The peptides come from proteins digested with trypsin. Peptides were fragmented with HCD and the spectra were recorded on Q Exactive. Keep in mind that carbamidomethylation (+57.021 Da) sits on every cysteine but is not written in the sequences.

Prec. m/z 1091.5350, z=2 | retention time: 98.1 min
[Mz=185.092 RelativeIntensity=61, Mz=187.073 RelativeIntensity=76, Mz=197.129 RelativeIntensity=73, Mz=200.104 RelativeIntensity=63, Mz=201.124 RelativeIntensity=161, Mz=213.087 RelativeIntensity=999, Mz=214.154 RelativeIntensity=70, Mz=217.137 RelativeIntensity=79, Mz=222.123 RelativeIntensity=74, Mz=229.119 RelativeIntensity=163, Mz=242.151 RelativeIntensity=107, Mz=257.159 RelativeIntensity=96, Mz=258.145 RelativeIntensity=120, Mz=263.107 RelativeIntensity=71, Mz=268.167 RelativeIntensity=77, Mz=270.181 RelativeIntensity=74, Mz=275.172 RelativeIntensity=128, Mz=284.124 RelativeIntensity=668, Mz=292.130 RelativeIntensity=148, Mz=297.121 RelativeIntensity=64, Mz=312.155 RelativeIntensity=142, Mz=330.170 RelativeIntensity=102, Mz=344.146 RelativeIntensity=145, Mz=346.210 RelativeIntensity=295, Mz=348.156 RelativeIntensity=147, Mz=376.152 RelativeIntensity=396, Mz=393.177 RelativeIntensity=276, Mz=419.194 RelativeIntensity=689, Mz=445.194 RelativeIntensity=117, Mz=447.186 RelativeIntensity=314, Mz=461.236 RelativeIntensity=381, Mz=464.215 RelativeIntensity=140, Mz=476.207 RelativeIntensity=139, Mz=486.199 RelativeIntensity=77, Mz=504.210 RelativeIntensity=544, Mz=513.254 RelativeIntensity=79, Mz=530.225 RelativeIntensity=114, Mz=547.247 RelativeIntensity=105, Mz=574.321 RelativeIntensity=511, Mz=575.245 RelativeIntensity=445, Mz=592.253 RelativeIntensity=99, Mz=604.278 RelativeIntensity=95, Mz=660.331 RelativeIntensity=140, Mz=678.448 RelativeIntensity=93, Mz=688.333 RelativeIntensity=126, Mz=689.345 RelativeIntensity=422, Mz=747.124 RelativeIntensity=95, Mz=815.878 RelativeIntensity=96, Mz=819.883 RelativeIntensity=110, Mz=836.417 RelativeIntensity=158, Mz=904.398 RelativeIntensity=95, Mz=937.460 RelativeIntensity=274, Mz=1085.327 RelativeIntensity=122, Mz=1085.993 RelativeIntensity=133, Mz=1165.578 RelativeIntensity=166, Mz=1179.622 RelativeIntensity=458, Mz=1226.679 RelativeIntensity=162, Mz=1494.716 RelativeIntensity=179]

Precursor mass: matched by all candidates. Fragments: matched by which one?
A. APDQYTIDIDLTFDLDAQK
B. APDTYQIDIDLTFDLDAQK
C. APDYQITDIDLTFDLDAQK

APDYQITDIDLTFDLDAQK (C). b and y ions matched in the spectrum: 11 for A, 10 for B and 14 for C.

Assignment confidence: 0.99
Ions assigned:
* 257.159 = y2-H2O
* 258.145 = y2-NH3
* 275.172 = y2
* 284.124 = b3
* 344.146 = int DID
* 346.210 = y3
* 376.152 = int PDY
* 419.194 = a4
* 445.194 = int TDID
* 447.186 = b4
* 461.236 = y4
* 504.210 = int PDYQ
* 574.321 = y5
* 575.245 = b5
* 660.331 = a6
* 688.333 = b6
* 689.345 = y6
* 836.417 = y7
* 904.398 = b8
* 937.460 = y8
* 1165.578 = y10
* 1494.716 = y13